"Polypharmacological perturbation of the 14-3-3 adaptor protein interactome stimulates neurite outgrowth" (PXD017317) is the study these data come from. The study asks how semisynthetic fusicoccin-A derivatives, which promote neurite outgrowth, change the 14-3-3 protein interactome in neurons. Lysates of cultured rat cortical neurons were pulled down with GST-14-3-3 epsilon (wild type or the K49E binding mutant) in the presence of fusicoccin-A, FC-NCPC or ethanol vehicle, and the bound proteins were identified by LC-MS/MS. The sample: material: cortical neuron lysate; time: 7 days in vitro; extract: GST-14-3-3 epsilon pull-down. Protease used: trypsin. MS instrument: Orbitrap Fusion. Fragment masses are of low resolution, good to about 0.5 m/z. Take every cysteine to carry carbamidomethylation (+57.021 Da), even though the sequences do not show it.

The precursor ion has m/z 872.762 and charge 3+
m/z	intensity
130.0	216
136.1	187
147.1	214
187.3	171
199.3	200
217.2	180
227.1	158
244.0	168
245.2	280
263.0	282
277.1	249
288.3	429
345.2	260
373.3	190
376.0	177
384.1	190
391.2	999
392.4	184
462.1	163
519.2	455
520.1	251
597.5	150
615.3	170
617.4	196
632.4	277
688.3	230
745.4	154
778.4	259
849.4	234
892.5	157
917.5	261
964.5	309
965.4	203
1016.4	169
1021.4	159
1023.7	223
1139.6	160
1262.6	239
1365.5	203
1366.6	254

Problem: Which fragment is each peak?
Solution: y1 (147.1); y3 (391.2); y4 (462.1); y5 (519.2); y6 (632.4); y7 (745.4); y12 (1366.6); b5 (615.3); b6 (778.4); b7 (849.4); b8 (964.5); b9 (1021.4); b12 (1365.5); y1-17 (130.0); y2-17 (277.1); y7^2 or y3-18 (373.3); immonium Y (136.1); y3 isotope (392.4); b8 isotope (965.4)

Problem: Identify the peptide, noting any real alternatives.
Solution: VRIDMYADGTQDLMMMIIGAPFK
ID confidence: near certain